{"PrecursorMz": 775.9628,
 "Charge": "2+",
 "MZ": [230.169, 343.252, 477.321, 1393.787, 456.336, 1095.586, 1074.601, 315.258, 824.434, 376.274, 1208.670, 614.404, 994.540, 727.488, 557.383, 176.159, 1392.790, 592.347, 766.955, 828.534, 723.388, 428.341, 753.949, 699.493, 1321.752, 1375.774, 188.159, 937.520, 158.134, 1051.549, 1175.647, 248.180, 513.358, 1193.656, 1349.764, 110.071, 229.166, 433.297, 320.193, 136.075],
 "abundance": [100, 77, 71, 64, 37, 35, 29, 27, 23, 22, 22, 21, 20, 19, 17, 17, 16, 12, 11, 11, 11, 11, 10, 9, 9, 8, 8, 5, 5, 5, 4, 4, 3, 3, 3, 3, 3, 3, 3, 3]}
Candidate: [+229.1629]-LITGITMDTK[+229.1629], 0.99
Mods: a TMT 6/10/11-plex tag on the N-terminus and a TMT 6/10/11-plex tag on K10; Chemical formula: C63[13C]8H125N13[15N]2O20S; Monoisotopic mass: 1549.9155 Da; Precursor error: -2.9 ppm; Intensity explained: 78%; Bonds covered: 9 of 9; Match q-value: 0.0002; Precursor neutral mass: 1549.911 Da; Residues whose order the peaks leave open: none
Peak annotations: intact tag (230.17), b1+ (343.25), y2+ (477.32), b2+ (456.34), y8+ (1095.59), b8+ (1074.60), a1+ (315.26), y5+ (824.43), y1+ (376.27), y9+ (1208.67), b4+ (614.40), y7+ (994.54), b5+ (727.49), b3+ (557.38), y3+ (592.35), prec-H2O++ (766.96), b6+ (828.53), y4+ (723.39), a2+ (428.34), a5+ (699.49), y6+ (937.52), b9+ (1175.65)

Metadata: The biological source of the sample is Nematostella vectensis. Sample details: material: decellularized mesoglea (extracellular matrix). Proteolytic enzyme: trypsin. Spectra were acquired on Q Exactive.